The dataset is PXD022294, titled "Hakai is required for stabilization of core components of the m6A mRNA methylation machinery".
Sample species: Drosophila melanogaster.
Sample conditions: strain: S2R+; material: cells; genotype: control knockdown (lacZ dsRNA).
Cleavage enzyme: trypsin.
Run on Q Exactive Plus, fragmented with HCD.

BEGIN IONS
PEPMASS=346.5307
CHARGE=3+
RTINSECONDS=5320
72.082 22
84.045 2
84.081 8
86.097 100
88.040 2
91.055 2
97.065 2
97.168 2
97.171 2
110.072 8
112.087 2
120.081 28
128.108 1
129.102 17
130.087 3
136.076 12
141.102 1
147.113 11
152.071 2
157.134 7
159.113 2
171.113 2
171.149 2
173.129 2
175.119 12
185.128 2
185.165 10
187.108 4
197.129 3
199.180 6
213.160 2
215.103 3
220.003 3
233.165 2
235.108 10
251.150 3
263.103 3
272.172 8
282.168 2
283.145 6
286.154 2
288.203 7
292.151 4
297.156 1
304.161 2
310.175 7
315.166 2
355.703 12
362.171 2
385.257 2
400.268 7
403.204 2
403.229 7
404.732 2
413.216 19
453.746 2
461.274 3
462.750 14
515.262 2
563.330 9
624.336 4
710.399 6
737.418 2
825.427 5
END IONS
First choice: LVDFYKPR - firm
Modified residues: none | Share of listed intensity explained: 70% | Source protein: SD16537p (rictor, Q7YU91) | Species: Drosophila melanogaster | Precursor neutral mass: 1036.570 Da | Residues the ladder does not order: none
Marked peaks: {"72.082": "imm(V)", "84.081": "imm(K-NH3)", "86.097": "imm(L/I)", "88.040": "imm(D)", "112.087": "imm(R-NH3)", "120.081": "imm(F)", "136.076": "imm(Y)", "175.119": "y1+", "185.165": "a2+", "187.108": "int. VD-CO", "213.160": "b2+", "215.103": "int. VD", "235.108": "int. DF-CO", "263.103": "int. DF", "272.172": "y2+", "282.168": "y4++", "310.175": "b3-H2O+", "355.703": "y5++", "362.171": "int. VDF", "400.268": "y3+", "413.216": "y6++", "453.746": "y7-H2O++", "462.750": "y7++", "563.330": "y4+", "710.399": "y5+", "825.427": "y6+"}